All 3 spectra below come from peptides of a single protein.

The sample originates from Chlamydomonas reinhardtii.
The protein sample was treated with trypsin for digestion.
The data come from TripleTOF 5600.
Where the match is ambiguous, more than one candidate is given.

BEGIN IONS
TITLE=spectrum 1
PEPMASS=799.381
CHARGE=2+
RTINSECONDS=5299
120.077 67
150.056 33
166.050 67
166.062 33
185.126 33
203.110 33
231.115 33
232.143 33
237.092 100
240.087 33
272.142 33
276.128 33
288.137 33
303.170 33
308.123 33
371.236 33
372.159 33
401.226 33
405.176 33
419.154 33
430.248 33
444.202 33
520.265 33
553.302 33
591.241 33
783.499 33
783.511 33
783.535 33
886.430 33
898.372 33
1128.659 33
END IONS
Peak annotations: 231.115 is b(2), 237.092 is y(2), 288.137 is b(3), 308.123 is y(3), 401.226 is b(4), 405.176 is internal FEQ, 419.154 is y(4)-NH3, 886.430 is b(9), 898.372 is y(8)
Candidate: VMGLGELDAFEQAAM(ox), probability 99%

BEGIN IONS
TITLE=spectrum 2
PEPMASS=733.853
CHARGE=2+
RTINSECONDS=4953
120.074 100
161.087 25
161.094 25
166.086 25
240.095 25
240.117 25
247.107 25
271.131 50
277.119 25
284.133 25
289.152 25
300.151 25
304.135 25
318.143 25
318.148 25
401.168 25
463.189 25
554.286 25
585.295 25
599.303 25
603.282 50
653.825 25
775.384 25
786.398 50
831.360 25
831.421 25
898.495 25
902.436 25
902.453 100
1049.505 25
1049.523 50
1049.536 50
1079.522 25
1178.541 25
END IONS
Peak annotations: 161.094 is y(2), 247.107 is b(2), 289.152 is y(3), 304.135 is b(3), 318.148 is internal M(ox)GL, 401.168 is y(4)-NH3, 603.282 is b(6), 902.436 is b(9), 1049.505 is b(10), 1178.541 is b(11)
Candidate: VM(ox)GLGELDAFEQAA, probability 99%

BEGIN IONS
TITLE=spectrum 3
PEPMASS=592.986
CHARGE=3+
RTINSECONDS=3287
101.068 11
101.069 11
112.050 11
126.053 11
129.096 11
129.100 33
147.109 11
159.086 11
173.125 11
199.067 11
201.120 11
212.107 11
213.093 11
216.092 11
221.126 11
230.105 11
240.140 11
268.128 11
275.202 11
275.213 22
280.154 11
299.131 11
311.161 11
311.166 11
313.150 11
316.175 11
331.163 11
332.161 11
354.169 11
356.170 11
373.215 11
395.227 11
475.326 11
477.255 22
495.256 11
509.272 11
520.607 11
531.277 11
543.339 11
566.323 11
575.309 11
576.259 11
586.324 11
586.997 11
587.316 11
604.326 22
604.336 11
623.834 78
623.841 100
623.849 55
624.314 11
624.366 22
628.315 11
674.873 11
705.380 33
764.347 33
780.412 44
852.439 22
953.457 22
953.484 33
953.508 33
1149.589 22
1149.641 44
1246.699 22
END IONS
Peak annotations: 173.125 is a(2), 201.120 is b(2), 275.213 is y(2), 311.166 is b(3)-H2O, 313.150 is internal QTT-H2O, 331.163 is internal QTT, 395.227 is internal TPPV, 477.255 is y(8)²⁺, 531.277 is b(5), 575.309 is y(10)²⁺, 586.324 is y(5)-H2O, 587.316 is prec-NH3³⁺, 604.326 is y(5), 623.841 is y(11)²⁺, 705.380 is y(6), 780.412 is y(14)-NH3²⁺, 852.439 is y(7), 953.484 is y(8)
Candidate: LSQTTPPVTFTEAEKK, probability 99%

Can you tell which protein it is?
malate dehydrogenase (MDH2, P93106).

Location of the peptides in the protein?
LSQTTPPVTFTEAEKK (221-236), VMGLGELDAFEQAA (315-328), VMGLGELDAFEQAAM (315-329).

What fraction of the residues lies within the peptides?
31 of 355 amino acid residues (9%).